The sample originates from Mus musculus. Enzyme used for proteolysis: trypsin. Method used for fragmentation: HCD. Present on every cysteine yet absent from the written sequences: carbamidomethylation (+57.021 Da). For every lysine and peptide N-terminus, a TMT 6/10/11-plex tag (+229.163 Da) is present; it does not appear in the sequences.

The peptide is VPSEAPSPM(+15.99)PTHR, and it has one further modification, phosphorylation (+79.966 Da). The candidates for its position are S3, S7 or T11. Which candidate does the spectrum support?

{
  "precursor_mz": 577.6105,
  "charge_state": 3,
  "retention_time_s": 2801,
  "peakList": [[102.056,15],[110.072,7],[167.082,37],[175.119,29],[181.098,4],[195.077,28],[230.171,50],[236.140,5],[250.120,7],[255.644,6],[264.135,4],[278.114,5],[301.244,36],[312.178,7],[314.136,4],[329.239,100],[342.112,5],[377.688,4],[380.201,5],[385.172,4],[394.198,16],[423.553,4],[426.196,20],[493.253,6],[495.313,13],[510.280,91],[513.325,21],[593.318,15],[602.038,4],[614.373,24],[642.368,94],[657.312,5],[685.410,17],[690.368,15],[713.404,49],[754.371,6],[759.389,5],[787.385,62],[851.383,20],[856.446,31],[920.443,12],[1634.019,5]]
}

S7 fits b3 at 513.325, b4 at 642.368 and b5 at 713.404; the alternative, S3, fails to. With the modification on S7 there is a fit to y4++ at 255.644, y4 at 510.280 and y6 at 754.371; with it on T11 there is not. The residue carrying it is S7: VPSEAPS(+79.97)PM(+15.99)PTHR.

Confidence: 99%
Interpreted peaks:
b1 329.239
b4 642.368
y4 510.280
cleaved tag 230.171
b5 713.404
a1 301.244
y1 175.119
a4 614.373
b3 513.325
a5 685.410
y5-CH4SO 593.318
y6-CH4SO 690.368
imm E 102.056
b3-H2O 495.313
y8-H3PO4 920.443
imm H 110.072
y2 312.178
y4++ 255.644
y4-NH3 493.253
y6 754.371
y5 657.312
y6++ 377.688
internal PSE 314.136
internal PSEA 385.172